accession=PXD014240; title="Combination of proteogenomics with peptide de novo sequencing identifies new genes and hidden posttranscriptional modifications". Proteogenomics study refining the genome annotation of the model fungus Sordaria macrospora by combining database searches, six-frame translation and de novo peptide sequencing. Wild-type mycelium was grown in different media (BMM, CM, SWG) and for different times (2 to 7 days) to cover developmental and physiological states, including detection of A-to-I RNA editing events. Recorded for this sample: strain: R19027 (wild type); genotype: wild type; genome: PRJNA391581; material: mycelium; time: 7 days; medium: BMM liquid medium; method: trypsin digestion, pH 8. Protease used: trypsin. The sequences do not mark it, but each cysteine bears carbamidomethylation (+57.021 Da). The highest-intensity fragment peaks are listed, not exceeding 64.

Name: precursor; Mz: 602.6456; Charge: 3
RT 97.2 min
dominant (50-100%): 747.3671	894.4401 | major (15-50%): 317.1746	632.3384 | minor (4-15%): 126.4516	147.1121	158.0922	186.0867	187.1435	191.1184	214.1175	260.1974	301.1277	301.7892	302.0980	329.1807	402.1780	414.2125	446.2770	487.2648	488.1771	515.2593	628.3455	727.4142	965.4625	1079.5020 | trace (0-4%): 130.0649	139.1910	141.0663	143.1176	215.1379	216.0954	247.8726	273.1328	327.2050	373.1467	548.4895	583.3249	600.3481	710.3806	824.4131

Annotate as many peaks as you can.
y1 147.1121; y2 260.1974; y3 446.2770; y5 632.3384; y6 747.3671; y7 894.4401; y8 965.4625; y9 1079.5020; b2 215.1379; b3 329.1807; b4 515.2593; b5 628.3455; b6 727.4142; b6-NH3 710.3806; a2 187.1435; a4 487.2648; a5 600.3481; int NA-CO 158.0922; int NA 186.0867; int VN 214.1175; int TN 216.0954; int NW-CO 273.1328; int NW 301.1277; int N[Deamidated]GE 302.0980; int GEW 373.1467; int TNW 402.1780; int NWL 414.2125; int N[Deamidated]GEW 488.1771

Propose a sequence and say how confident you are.
LTNWLVNAFN[Deamidated]GEWLK
Conf.: 99%

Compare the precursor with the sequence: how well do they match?
A theoretical m/z of 602.6456 puts the error at +0.1 ppm.

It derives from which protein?
Probable dipeptidyl-aminopeptidase B (SMACR_05958, A0A8S8ZUQ2), residues 893 to 907.

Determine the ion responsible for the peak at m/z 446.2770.
What appears at m/z 446.2770 is y3, namely the last 3 residues (WLK), charge 1+.